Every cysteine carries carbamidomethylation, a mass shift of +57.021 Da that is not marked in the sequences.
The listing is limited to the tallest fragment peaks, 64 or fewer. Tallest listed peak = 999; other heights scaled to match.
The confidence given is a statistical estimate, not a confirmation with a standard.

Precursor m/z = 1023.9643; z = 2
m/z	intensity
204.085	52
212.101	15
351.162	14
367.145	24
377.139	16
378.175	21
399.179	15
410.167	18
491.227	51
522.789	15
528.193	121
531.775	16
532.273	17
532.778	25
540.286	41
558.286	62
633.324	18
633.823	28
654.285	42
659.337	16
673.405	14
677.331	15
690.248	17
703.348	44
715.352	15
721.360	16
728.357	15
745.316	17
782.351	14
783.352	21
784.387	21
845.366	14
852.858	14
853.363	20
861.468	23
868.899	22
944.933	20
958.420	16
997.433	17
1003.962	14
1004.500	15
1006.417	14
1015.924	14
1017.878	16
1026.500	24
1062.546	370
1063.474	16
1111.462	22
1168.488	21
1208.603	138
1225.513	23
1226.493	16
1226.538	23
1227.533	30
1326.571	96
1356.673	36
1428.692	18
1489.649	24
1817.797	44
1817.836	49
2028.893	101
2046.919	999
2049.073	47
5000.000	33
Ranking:
- GTAIGSAYTGGNSQQYNDSR, very strong, 99%
Modifications: none
Precursor mass error: +5.0 ppm
Matched intensity: 50%
Bonds covered: 12 of 19
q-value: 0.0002
Order taken from the database: G1-T2, G5-A7, S13-Q14, N17-R20
Interpreted peaks: y4 491.227; y5 654.285; y6 782.351; y8 997.433; y9 1111.462; y10 1168.488; y11 1225.513; y12 1326.571; y13 1489.649; y13++ 745.316; y16++ 852.858; y17 1817.797; y18++ 944.933; b7 558.286; b8 721.360; b3-H2O 212.101; b7-H2O 540.286; b8-H2O 703.348; precursor 2046.919; y16++ isotope 853.363

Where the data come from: Taxon: Adineta vaga. Experimental condition: material: whole animal soluble protein extract. The digesting enzyme was trypsin. The mass spectrometer used for acquisition was timsTOF Pro.